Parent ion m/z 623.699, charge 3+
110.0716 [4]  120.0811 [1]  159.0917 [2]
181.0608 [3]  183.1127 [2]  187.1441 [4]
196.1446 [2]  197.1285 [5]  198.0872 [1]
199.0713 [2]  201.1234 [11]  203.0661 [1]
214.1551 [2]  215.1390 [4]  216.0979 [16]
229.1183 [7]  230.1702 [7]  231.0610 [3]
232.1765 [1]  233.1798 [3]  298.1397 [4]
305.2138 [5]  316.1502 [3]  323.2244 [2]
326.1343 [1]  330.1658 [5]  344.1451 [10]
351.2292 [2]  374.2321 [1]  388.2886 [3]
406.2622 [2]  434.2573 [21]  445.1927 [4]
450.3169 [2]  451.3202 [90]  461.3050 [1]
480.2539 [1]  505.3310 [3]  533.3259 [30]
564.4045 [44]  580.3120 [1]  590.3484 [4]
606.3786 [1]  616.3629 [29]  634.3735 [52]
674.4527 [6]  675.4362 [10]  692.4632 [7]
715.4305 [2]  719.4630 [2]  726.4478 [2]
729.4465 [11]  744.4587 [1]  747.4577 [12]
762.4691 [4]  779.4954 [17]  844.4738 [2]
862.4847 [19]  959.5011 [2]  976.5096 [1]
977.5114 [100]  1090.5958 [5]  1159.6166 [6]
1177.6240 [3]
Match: [TMTpro]-EVTLDDISQIK[TMTpro] (0.99)
Modified residues: a TMTpro tag on the N-terminus and a TMTpro tag on K11 | Chemical formula: C70[13C]14H143N15[15N]4O27 | Calculated mass: 1868.0752 Da | Share of listed intensity explained: 91% | Bond coverage: 10 of 10 | Protein: Titin (TTN, Q8WZ42) | Protein positions: 12561-12571 | Neutral mass: 1868.075 Da | Order not shown by the fragments: none
Fragment annotation: 183.1127 -> VT-H2O internal; 187.1441 -> TL-CO internal; 197.1285 -> TL-H2O internal; 198.0872 -> SQ-H2O internal; 201.1234 -> VT internal; 203.0661 -> DD-CO internal; 215.1390 -> TL internal; 216.0979 -> SQ internal; 229.1183 -> LD internal; 231.0610 -> DD internal; 298.1397 -> DIS-H2O internal; 305.2138 -> whole tag; 316.1502 -> DIS internal; 330.1658 -> TLD internal; 344.1451 -> LDD internal; 406.2622 -> a1; 434.2573 -> b1; 445.1927 -> TLDD internal; 451.3202 -> y1; 505.3310 -> a2; 533.3259 -> b2; 564.4045 -> y2; 606.3786 -> a3; 616.3629 -> b3-H2O; 634.3735 -> b3; 674.4527 -> y3-H2O; 675.4362 -> y3-NH3; 692.4632 -> y3; 719.4630 -> a4; 729.4465 -> b4-H2O; 747.4577 -> b4; 762.4691 -> y4-NH3; 779.4954 -> y4; 844.4738 -> b5-H2O; 862.4847 -> b5; 959.5011 -> b6-H2O; 977.5114 -> b6; 1090.5958 -> b7; 1159.6166 -> b8-H2O; 1177.6240 -> b8

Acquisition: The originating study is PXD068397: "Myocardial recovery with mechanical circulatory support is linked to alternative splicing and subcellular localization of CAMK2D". The sample was prepared from Homo sapiens. Proteins were digested with trypsin. The instrument in this experiment was Q Exactive HF-X. Peaks come from MaxQuant's processed lists, in which most multiply charged fragments are given as 1+.